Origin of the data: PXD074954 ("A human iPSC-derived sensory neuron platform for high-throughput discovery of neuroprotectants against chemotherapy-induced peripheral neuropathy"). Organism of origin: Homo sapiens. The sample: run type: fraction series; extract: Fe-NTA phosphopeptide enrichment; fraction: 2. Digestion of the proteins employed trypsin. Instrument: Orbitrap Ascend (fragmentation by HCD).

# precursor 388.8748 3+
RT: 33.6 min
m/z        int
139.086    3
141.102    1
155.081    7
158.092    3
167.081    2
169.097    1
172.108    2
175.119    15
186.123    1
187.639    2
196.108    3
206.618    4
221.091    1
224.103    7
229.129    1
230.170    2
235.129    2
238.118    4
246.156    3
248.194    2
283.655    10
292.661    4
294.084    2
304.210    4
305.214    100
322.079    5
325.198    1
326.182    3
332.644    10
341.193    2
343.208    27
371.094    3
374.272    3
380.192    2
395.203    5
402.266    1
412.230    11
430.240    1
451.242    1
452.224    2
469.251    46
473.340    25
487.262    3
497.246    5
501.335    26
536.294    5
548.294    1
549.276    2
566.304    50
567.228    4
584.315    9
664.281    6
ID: [TMTpro]-PVPGS[Phospho]PAR 99%
Modifications: a TMTpro tag on the N-terminus and phosphorylation on S5
Intensity explained: 82%
Bond coverage: 6 of 7
Source protein: Rootletin (CROCC, Q5TZA2)
Location: 1456-1463
Protein's organism: Homo sapiens
Measured neutral mass: 1163.603 Da
Identified fragments: 175.12 = y1, 246.16 = y2, 343.21 = y3, 172.11 = y3^2, 567.23 = y5, 664.28 = y6, 332.64 = y6^2, 402.27 = b1, 501.34 = b2, 158.09 = y1-NH3, 229.13 = y2-NH3, 325.20 = y3-H2O, 326.18 = y3-NH3, 412.23 = y4-H3PO4, 206.62 = y4-H3PO4^2, 469.25 = y5-H3PO4, 235.13 = y5-H3PO4^2, 566.30 = y6-H3PO4, 283.66 = y6-H3PO4^2, 374.27 = a1, 473.34 = a2, 141.10 = int(PA-CO), 155.08 = int(PG), 169.10 = int(PA), 322.08 = int(PGS[Phospho]), 305.21 = tag ion